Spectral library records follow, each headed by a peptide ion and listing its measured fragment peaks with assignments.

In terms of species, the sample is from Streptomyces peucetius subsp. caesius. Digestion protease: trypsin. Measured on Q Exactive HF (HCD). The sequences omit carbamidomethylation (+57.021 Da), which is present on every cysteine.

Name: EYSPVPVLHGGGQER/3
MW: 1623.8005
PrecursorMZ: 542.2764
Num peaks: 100
114.626 6
115.087 7
116.071 7
120.081 45
122.072 13
129.103 18
130.086 16
136.076 66 immonium Y
143.118 28
147.113 12
155.118 13
157.097 17
157.134 8
158.061 9
158.092 7 y1-NH3
159.077 8
159.092 22
162.843 7
167.094 37
169.134 94
171.113 17
173.128 8
175.119 52 y1
181.097 15
183.112 8
183.150 6
185.092 23
186.123 7
197.128 51
199.107 7
199.180 43
200.139 100
201.122 9
202.084 17
204.135 10
213.160 7
219.148 20
226.154 10
227.175 33
228.134 18
244.165 21
247.107 38
251.150 14
265.119 60 a2
275.102 14 b2-H2O
284.162 9 internal SPV
293.114 8 b2
296.194 6
301.522 23
303.176 9
305.130 8
310.212 19 internal PVL
322.157 8
338.182 42
345.221 7
362.135 11 b3-H2O
370.676 37 y7++
380.192 9
403.218 11
409.702 7
413.185 11
427.217 24 y8++
431.881 7
440.246 6
445.252 12
455.720 9
459.263 8
460.275 8
474.267 6
476.753 9 y9++
484.256 7
512.257 6
519.280 7
525.279 87 y10++
546.267 14 y5
560.277 11
575.304 6
590.296 6
603.284 67 y6
611.323 6
613.233 10
627.303 9
659.348 15
663.345 7
724.407 15
737.413 9
740.345 59 y7
742.282 20
760.394 41
801.456 14
853.433 27 y8
855.362 30
859.460 43
861.439 10
888.491 17
900.479 8
952.485 9
1049.557 40 y10
1082.529 15
1607.172 7
Confidence: confident

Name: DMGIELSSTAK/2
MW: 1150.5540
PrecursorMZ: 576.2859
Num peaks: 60
84.081 6 immonium K-NH3
86.097 74 immonium L/I
88.346 6
95.407 5
104.053 7 immonium M
110.071 18
120.081 22
121.694 6
121.826 6
129.103 7 y1-H2O
131.081 9
136.076 11
141.104 6
143.119 44 internal GI-CO
155.118 14
156.406 5
158.092 6
159.076 9
171.077 100
171.113 17 internal GI
175.120 26
183.113 22
199.722 5
200.140 80 y2-H2O
211.107 6
215.139 8
216.099 11
218.150 17 y2
219.080 94 a2
224.830 22
228.133 19
247.075 49 b2
300.491 5
301.186 8 y3-H2O
301.515 12
304.096 65 b3
312.180 6
319.196 12 y3
329.183 9
353.801 6
389.187 8
406.228 9 y4
478.265 6
493.261 25 y5
496.298 16
517.274 10
588.308 8
595.368 24
606.339 26 y6
640.361 7
710.386 6
717.377 14 y7-H2O
721.882 8
735.387 73 y7
765.472 13
822.489 38
825.409 11
848.465 9 y8
905.490 47 y9
923.541 48
Confidence: confident

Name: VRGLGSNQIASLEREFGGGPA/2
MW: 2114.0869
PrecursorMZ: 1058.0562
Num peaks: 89
148.616 5
155.082 8 internal GP
160.185 5
175.119 13
177.453 5
187.108 65 y2
217.119 25
224.291 25
239.150 49 b2-NH3
244.130 25 y3
256.177 23 b2
264.496 15
264.531 11
264.622 19
264.656 12
264.748 11
264.777 7
269.125 9 internal GGGP
272.174 6
296.172 17 b3-NH3
301.499 8
301.530 6
313.196 6 b3
340.159 8
358.176 13 y5
381.261 8
426.285 10 b4
505.249 7 y6
587.364 8
684.378 10 b7
733.368 5
741.413 14 b14++
773.352 8 y8-NH3
790.387 48 y8
791.929 13
805.936 22 b15++
812.435 13 b8
850.440 7
862.933 7
897.524 14 a9
908.498 7 b9-NH3
919.429 12 y9
925.519 19 b9
936.486 12 b18++
945.496 7
951.500 7
965.000 18 b19++
973.987 8
974.506 10
980.534 5
996.555 27 b10
1000.013 14 y20-NH3++
1000.500 10
1013.530 16 b20++
1022.533 54
1027.542 7
1030.024 8
1032.516 17 y10
1034.534 8
1035.532 9
1037.545 16
1040.536 25
1043.047 20
1049.043 53 precursor-H2O++
1049.543 100 precursor-NH3++
1051.019 8
1119.544 21 y11
1120.562 12
1174.573 7
1190.581 44 y12
1196.658 7 b12
1303.654 11 y13
1304.673 14
1325.724 30 b13
1326.707 23
1336.660 7
1431.703 10 y14
1465.787 9
1545.774 8 y15
1593.837 9 b15-NH3
1594.838 11 b15-NH3 M+1
1632.811 10 y16
1689.817 12 y17
1741.913 8
1797.891 9 b17-NH3
1855.933 10
1859.954 28 y19
1860.921 28
1911.989 18 b19-NH3
Confidence: confident

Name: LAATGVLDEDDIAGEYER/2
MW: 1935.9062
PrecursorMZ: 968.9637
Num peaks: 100
136.076 14 immonium Y
157.134 20 a2
158.093 7 y1-NH3
159.077 9 internal TG
173.093 14 internal AT
175.119 47 y1
185.129 42 b2
185.166 10 internal VL-CO
212.103 13
213.088 20
213.161 8 internal VL
224.256 10
226.119 11 internal AAT-H2O
244.094 18
244.130 10 internal AAT
253.094 19
256.166 20 b3
258.146 19 internal TGV
270.181 7 internal GVL
283.141 10
288.203 16
298.177 7
301.151 8 internal AATG
301.188 12
304.162 41 y2
306.119 7
324.133 9
325.189 9
329.183 13 internal ATGV
339.205 7 b4-H2O
350.219 15
371.230 8 internal TGVL
372.227 10
382.211 9
386.240 7 a5
396.226 8 b5-H2O
397.245 7
400.219 15
414.235 11 b5
424.257 8
440.212 13
442.266 12
465.246 10
467.225 25 y3
468.284 9
485.310 11 a6
495.295 19 b6-H2O
513.307 14 b6
522.271 8
530.258 47
536.284 14
569.260 7
570.262 8
587.274 8
593.304 15
601.296 33
653.288 30 y5
686.412 12
699.351 13
724.325 39 y6
728.372 11
729.387 29
756.366 32
786.413 15
801.402 8
818.469 11
837.412 37 y7
844.423 13
861.921 10
869.426 10
901.437 12
940.487 16
948.475 8
952.439 31 y8
1004.539 10
1067.467 32 y9
1074.008 10
1081.527 8
1082.529 8
1086.562 7
1102.518 9
1116.568 9
1117.604 10
1143.581 8
1178.505 8 y10-H2O
1196.511 39 y10
1200.585 8
1201.588 10
1258.607 12
1311.537 77 y11
1348.659 7
1405.677 10
1406.666 12
1424.619 100 y12
1506.723 10
1523.693 14 y13
1563.741 8
1564.746 8
1580.713 35 y14
1681.758 13 y15
Confidence: confident